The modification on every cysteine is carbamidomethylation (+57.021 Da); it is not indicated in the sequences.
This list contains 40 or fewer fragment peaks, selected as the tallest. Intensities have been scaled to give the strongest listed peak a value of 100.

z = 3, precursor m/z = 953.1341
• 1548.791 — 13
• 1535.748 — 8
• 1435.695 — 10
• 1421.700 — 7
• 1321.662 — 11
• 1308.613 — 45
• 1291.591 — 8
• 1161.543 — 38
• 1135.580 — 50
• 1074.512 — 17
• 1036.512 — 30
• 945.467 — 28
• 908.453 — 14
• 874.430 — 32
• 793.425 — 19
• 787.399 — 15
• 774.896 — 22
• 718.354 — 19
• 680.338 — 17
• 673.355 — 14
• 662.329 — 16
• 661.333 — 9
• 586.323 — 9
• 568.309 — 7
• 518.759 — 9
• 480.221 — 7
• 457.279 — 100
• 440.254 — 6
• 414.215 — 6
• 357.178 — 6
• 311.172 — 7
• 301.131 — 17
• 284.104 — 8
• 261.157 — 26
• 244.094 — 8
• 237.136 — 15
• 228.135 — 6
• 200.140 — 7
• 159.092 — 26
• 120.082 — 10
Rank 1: VHNESILDQVWNIFSEASNSEPVNK isolated at M+1
Probability correct: 90%
Other candidates: -
Chemical formula: C125H190N34O43; Calculated monoisotopic mass: 2855.3726 Da; Backbone bonds with an ion: 19 of 24; Protein match: Cell growth-regulating nucleolar protein (LYAR, Q9NX58); Stretches of unproven order: V1-H2, N3-E4, S5-I6, P22-V23, N24-K25
Identified fragments: 120.082 -> immonium F; 159.092 -> immonium W; 200.140 -> int(QV-CO); 228.135 -> int(QV); 237.136 -> b2; 244.094 -> int(NE); 261.157 -> y2; 301.131 -> int(WN); 311.172 -> int(PVN); 357.178 -> int(LDQ); 414.215 -> int(QVW); 440.254 -> y4-NH3; 457.279 -> y4; 480.221 -> b4; 518.759 -> b9^2; 568.309 -> y5-H2O; 586.323 -> y5; 661.333 -> b11^2; 662.329 -> b6-H2O; 673.355 -> y6; 680.338 -> b6; 718.354 -> b12^2; 774.896 -> b13^2; 787.399 -> y7; 793.425 -> b7; 874.430 -> y8; 908.453 -> b8; 945.467 -> y9; 1036.512 -> b9; 1074.512 -> y10; 1135.580 -> b10; 1161.543 -> y11; 1291.591 -> y12-NH3; 1308.613 -> y12; 1321.662 -> b11; 1421.700 -> y13; 1435.695 -> b12; 1535.748 -> y14; 1548.791 -> b13

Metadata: organism=Homo sapiens. Digestion was done with trypsin. Fragmentation: HCD.